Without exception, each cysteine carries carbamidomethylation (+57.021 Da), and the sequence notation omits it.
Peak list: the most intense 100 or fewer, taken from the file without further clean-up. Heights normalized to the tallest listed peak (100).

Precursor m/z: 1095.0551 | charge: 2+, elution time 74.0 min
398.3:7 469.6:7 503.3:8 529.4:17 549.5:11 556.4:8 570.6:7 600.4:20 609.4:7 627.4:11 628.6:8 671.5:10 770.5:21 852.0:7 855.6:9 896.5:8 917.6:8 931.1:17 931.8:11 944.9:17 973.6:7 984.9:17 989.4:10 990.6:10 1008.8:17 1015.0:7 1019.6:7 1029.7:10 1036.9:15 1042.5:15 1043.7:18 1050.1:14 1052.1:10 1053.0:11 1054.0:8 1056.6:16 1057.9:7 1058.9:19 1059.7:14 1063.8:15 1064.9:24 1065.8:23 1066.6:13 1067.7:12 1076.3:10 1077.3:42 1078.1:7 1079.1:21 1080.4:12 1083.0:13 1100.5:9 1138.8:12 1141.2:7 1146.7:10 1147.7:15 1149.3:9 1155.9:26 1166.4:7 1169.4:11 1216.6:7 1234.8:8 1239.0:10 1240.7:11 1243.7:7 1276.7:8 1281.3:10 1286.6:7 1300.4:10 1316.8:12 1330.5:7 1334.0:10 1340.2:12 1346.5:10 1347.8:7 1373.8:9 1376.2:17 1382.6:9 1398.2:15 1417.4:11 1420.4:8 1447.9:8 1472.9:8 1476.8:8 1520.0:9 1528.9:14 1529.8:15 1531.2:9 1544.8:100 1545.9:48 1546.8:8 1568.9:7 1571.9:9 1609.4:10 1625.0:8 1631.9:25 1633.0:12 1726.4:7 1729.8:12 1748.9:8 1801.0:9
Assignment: AASVSAASPGGWYEALAASAPVR, 99%
Modified residues: none | Formula: C97H149N27O31 | Calculated mass: 2188.0913 Da | Error: +2.0 ppm | Matched intensity: 29% | Source protein: Cytochrome c oxidase assembly protein COX18, mitochondrial (Cox18, Q8VC74) | Position in protein: 40-62 | Measured neutral mass: 2188.096 Da | Cleavage: one end was not made by the enzyme | Stretches of unproven order: A2-V4, S5-A6, G10-W12, Y13-E14, A15-L16, S19-R23
Annotated peaks:
398.3  b5-H2O
529.4  y5
600.4  y6
627.4  b8-H2O
671.5  y7
852.0  y17²⁺
855.6  y9
931.1  y19²⁺
1015.0  y21-H2O²⁺
1042.5  b12
1059.7  y22²⁺
1147.7  y11
1447.9  y14
1544.8  y15
1545.9  y15+i
1571.9  b17-H2O
1631.9  y16
1633.0  y16+i
1729.8  b19-H2O
1801.0  b20-H2O

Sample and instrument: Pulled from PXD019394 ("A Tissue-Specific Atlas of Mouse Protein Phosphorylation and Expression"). Sample organism: Mus musculus. Recorded for this sample: run type: fraction series; material: brain; extract: whole proteome, in-gel tryptic digest; fraction: 10. Protease used: trypsin. Measured on LTQ Orbitrap (CID). Fragment masses are of low resolution, good to about 0.5 m/z.